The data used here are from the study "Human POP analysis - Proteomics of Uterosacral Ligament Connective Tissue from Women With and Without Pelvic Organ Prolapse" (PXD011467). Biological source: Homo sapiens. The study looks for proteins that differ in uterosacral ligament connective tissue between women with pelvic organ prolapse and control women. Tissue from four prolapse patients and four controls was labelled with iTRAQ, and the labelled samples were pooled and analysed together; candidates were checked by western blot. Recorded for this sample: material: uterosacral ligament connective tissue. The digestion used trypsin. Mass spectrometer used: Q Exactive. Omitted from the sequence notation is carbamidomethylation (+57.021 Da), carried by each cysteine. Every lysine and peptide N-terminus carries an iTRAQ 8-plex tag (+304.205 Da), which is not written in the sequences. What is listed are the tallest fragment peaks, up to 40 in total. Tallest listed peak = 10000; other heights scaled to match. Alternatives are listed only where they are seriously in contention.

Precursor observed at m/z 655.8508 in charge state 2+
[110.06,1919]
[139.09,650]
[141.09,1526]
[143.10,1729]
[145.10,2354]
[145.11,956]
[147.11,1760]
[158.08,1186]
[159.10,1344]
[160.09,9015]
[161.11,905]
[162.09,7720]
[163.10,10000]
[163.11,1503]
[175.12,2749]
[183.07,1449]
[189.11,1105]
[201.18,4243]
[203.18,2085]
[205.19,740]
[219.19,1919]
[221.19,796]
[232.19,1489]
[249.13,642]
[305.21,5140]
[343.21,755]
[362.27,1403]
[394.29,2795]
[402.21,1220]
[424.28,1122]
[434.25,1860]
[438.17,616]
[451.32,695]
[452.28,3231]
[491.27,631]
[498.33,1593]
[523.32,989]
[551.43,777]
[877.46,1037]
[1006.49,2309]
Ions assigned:
m/z 175.12: y1 +R
m/z 877.46: y8
m/z 434.25: b1 +E
m/z 402.21: y3-17
Suggested sequence: EATTNAPFR
ID confidence: probable
Modifications: only the fixed ones | Calculated mass: 1309.6933 Da | Share of listed intensity explained: 8% | Bonds covered: 2 of 8 | Protein: Leukocyte elastase inhibitor (SERPINB1, P30740) | Protein positions: 178-186 | Neutral mass: 1309.687 Da